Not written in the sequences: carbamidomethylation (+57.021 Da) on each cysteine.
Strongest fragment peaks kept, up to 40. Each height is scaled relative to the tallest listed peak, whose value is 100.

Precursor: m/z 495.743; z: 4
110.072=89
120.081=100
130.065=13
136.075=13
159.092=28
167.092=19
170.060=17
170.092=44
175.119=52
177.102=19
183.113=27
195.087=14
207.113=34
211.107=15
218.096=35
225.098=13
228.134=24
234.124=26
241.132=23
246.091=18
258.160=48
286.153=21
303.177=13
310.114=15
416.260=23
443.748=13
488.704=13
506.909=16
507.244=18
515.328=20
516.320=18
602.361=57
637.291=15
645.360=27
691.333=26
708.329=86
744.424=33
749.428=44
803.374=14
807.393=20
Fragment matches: y1 +R 175.119; y2 +Q 303.177; y3 +L 416.260; y4 +V 515.328; y5 +S 602.361; y6 +F 749.428; y7(2+) +H 443.748; y12(2+) 691.333; y13(3+) +H 506.909; y14(2+) +S 803.374; b2 +LN 228.134; y2-NH3 286.153; b2-NH3 211.107; internal-HG-CO 167.092; internal-HG 195.087; internal-SH 225.098; internal-HGD 310.114; imm. H 110.072; imm. F 120.081; y13(3+) isotope 507.244
Possible identities:
- LNFSHGDHEGHFSVLQR	99%
Modifications: none; Elemental formula: C87H126N28O26; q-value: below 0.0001; Protein's organism: Chlamydomonas reinhardtii; Neutral mass: 1978.943 Da

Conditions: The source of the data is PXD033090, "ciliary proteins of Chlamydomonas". The sample is from Chlamydomonas reinhardtii. Experimental condition: strain: 21gr (CC-1690, mt+); genotype: wild type; material: cilia. The peptides result from digestion with trypsin. Which instrument and fragmentation? Q Exactive HF and HCD.